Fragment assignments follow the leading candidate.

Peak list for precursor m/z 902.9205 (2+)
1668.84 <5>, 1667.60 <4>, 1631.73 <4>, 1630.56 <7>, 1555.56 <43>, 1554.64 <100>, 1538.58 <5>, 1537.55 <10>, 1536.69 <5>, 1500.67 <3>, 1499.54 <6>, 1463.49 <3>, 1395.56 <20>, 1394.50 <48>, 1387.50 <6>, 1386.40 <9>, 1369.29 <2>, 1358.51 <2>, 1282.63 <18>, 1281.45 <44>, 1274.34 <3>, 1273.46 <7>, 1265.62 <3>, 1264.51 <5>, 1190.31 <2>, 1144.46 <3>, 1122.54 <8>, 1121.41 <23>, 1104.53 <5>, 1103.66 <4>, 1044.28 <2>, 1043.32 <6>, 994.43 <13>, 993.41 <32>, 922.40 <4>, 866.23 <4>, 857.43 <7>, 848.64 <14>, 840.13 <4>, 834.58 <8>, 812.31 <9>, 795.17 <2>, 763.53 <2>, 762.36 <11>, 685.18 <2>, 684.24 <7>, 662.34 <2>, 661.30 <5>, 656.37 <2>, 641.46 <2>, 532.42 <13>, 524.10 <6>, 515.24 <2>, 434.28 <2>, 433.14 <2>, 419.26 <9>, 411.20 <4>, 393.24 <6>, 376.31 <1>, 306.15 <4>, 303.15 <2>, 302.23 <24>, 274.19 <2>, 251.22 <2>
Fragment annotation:
  251.22 b2
  306.15 y2
  393.24 b3-H2O
  411.20 b3
  419.26 y3
  515.24 y4-NH3
  524.10 b4
  532.42 y4
  661.30 y5
  662.34 y5 isotope
  684.24 b5
  685.18 b5 isotope
  762.36 y6
  763.53 y6 isotope
  795.17 b6-NH3
  812.31 b6
  866.23 b7-NH3
  922.40 y7
  993.41 y8
  994.43 y8 isotope
  1043.32 b8
  1044.28 b8 isotope
  1104.53 y9-NH3
  1121.41 y9
  1122.54 y9 isotope
  1144.46 b9
  1264.51 y10-NH3
  1265.62 y10-NH3 isotope
  1273.46 b10
  1274.34 b10 isotope
  1281.45 y10
  1282.63 y10 isotope
  1358.51 a11
  1386.40 b11
  1387.50 b11 isotope
  1394.50 y11
  1395.56 y11 isotope
  1499.54 b12
  1500.67 b12 isotope
  1536.69 y12-H2O
  1537.55 y12-NH3
  1538.58 y12-NH3 isotope
  1554.64 y12
  1555.56 y12 isotope
  1630.56 b13
  1631.73 b13 isotope
  1667.60 y13
Matches:
1) HLC[Carbamidomethyl]LC[Carbamidomethyl]QAC[Carbamidomethyl]TEILMR (prob. 99%)
PTMs: carbamidomethylation on C3, carbamidomethylation on C5 and carbamidomethylation on C8 | Calculated mass: 1803.8252 Da | Precursor error: +0.7 ppm | Share of listed intensity explained: 86% | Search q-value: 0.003 | Order taken from the database: none

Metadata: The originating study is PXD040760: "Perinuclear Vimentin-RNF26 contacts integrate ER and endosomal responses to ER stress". The sample material stems from Homo sapiens. Experimental condition: material: gel band from GST pull-down; extract: in-gel tryptic digest of silver-stained SDS-PAGE band. Cleaved with trypsin. The instrument in this experiment was LTQ FT Ultra; ions were fragmented by CID. Fragment tolerance: 0.5 m/z.